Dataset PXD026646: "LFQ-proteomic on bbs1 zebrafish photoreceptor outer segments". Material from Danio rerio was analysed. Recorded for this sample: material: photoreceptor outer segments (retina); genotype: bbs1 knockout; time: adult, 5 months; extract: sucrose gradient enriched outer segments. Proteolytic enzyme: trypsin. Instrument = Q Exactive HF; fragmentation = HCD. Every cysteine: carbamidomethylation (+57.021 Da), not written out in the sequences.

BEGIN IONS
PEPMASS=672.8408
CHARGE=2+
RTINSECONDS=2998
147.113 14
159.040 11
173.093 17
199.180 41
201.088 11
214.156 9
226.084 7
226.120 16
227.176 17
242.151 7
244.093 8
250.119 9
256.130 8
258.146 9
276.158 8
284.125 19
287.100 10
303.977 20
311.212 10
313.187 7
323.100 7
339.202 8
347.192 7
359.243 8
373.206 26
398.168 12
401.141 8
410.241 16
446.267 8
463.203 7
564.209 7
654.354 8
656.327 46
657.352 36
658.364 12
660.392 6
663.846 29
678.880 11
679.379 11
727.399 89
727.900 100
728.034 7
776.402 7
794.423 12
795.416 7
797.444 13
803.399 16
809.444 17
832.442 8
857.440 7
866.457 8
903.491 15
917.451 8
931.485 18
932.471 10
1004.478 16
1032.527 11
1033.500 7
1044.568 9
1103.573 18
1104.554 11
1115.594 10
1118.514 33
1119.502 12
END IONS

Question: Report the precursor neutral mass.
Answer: Take the m/z, subtract 1.00728, multiply what remains by 2, and you get 1343.667 Da.

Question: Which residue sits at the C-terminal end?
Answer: Lysine [K].

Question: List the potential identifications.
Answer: LINSNFPADPEK
Match confidence: high, 99%

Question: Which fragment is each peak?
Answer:
147.113 → y1
199.180 → a2
227.176 → b2
258.146 → y2-H2O
276.158 → y2
284.125 → internal PAD
373.206 → y3
410.241 → b4-H2O
656.327 → y6
663.846 → prec-H2O 2+
803.399 → y7
857.440 → b8
917.451 → y8
1004.478 → y9
1118.514 → y10

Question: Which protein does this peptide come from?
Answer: S-formylglutathione hydrolase (esd, Q567K2), residues 131 to 142.

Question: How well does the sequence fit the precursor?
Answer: The error is -3.8 ppm relative to the theoretical m/z of 672.8433.